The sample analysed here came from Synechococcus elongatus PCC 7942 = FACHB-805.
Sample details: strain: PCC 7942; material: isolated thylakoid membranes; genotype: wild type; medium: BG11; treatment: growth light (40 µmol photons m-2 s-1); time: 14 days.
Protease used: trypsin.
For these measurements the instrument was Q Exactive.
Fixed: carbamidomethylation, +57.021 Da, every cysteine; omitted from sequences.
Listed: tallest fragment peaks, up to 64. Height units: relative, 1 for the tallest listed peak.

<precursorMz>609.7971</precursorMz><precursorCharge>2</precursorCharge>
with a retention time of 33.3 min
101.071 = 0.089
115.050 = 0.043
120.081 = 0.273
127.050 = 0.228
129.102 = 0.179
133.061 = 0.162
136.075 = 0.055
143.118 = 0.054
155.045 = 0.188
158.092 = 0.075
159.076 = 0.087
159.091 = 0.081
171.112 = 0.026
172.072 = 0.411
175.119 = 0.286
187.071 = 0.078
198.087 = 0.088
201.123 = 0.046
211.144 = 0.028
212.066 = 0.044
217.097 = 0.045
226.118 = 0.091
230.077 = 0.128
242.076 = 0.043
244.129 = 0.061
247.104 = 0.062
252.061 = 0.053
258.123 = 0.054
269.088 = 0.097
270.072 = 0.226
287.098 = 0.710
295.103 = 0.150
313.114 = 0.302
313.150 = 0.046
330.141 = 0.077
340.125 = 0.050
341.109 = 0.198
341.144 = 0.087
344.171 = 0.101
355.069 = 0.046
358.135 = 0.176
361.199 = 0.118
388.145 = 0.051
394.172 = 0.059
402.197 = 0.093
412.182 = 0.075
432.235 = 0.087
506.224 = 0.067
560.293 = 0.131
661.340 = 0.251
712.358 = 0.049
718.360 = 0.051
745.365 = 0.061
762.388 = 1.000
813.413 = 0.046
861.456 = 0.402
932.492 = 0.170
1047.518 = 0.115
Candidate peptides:
- GNDAVTTQAWR	99%
Mods: none
Elemental formula: C51H79N17O18
Theoretical neutral mass: 1217.5789 Da
Error: +0.6 ppm
Bond coverage: 9 of 10
Neutral mass: 1217.580 Da
Order taken from the database: G1-N2
Peak annotations: 762.388 = y6 | 287.098 = b3 | 172.072 = b2 | 861.456 = y7 | 175.119 = y1 | 661.340 = y5 | 270.072 = b3-NH3 | 341.109 = b4-NH3 | 155.045 = b2-NH3 | 358.135 = b4 | 932.492 = y8 | 560.293 = y4 | 230.077 = ND internal | 361.199 = y2 | 1047.518 = y9 | 344.171 = y2-NH3 | 269.088 = b3-H2O | 402.197 = TTQA internal | 101.071 = imm Q | 432.235 = y3 | 159.076 = DA-CO internal | 159.091 = imm W | 187.071 = DA internal | 330.141 = a4 | 158.092 = y1-NH3 | 745.365 = y6-NH3 | 258.123 = AW internal | 143.118 = AV-CO internal | 340.125 = b4-H2O | 201.123 = VT internal | 171.112 = AV internal